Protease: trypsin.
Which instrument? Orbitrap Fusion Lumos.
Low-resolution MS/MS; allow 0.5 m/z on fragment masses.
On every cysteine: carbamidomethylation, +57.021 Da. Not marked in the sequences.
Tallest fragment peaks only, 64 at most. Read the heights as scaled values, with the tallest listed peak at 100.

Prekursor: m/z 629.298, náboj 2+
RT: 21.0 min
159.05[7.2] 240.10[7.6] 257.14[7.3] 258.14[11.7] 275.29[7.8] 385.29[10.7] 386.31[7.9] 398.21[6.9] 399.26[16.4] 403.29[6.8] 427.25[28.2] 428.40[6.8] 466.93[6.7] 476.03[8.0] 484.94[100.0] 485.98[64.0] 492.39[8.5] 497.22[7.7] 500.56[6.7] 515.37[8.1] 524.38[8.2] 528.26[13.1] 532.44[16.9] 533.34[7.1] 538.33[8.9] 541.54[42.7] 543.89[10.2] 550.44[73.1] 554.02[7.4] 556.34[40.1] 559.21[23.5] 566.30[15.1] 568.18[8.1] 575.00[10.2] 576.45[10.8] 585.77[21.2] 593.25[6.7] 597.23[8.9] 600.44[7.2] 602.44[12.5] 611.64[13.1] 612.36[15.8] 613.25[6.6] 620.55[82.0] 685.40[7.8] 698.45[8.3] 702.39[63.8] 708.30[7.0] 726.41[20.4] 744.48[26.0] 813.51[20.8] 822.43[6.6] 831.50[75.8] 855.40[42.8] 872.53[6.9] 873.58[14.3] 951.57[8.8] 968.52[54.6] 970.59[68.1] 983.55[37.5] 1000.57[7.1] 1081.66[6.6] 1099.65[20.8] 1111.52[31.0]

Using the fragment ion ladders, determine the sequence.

A neutral mass of 1256.581 Da follows from the precursor at m/z 629.298 with charge 2+.

With water plus a proton (19.018) as the starting point, the y ladder from the C-terminus reads:
y2 275.29: +256.27 = a gap consistent with K/Q + K/Q
y3 403.29: +128.00 = K/Q
y4 532.44: +129.15 = E
y6 702.39: +169.95 = a gap that fits A + V, or G + L/I (order open)
y7 831.50: +129.11 = E
y8 968.52: +137.02 = H
y9 1099.65: +131.13 = M
MH+ minus the last y ion: 157.94 = a gap that fits A + S, or G + T (order open)

b ladder, read from the N-terminal end, beginning with a proton (1.007):
b2 159.05: +158.04 = a gap that fits A + S, or G + T (order open)
b4 427.25: +268.20 = a gap that fits H + M (order open)
b 726.41: +299.16 = a gap that fits L/I + W (order open)
b 855.40: +128.99 = E
b 983.55: +128.15 = K/Q
b 1111.52: +127.97 = K/Q
MH+ - H2O - last b ion: 128.06 = K/Q

Putting the steps together: [158.04]MHE[169.95]E(K/Q)(K/Q)(K/Q). This is not a full sequence.

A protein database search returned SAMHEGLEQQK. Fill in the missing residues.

- SA: calculated 158.069, observed 158.04
- GL: calculated 170.106, observed 169.95
Its calculated mass is 1256.582 Da, and the precursor gives 1256.581.

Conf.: 99%
Labelled peaks: 484.94 -> y8++, 620.55 -> precursor-H2O++, 831.50 -> y7, 550.44 -> y9++, 702.39 -> y6, 968.52 -> y8, 855.40 -> b8, 556.34 -> b5 or b10++, 983.55 -> b9, 1111.52 -> b10, 427.25 -> b4, 585.77 -> y10++, 1099.65 -> y9, 813.51 -> y7-H2O, 726.41 -> b7, 532.44 -> y4, 399.26 -> a4, 528.26 -> a5, 258.14 -> y2-NH3, 385.29 -> y3-H2O, 538.33 -> b5-H2O, 951.57 -> y8-NH3, 492.39 -> b9++, 698.45 -> a7, 515.37 -> y4-NH3, 685.40 -> y6-NH3, 275.29 -> y2, 257.14 -> y2-H2O, 159.05 -> b2, 533.34 -> y4 iso1, 708.30 -> b7-H2O, 403.29 -> y3, 428.40 -> b4 iso1, 1081.66 -> y9-H2O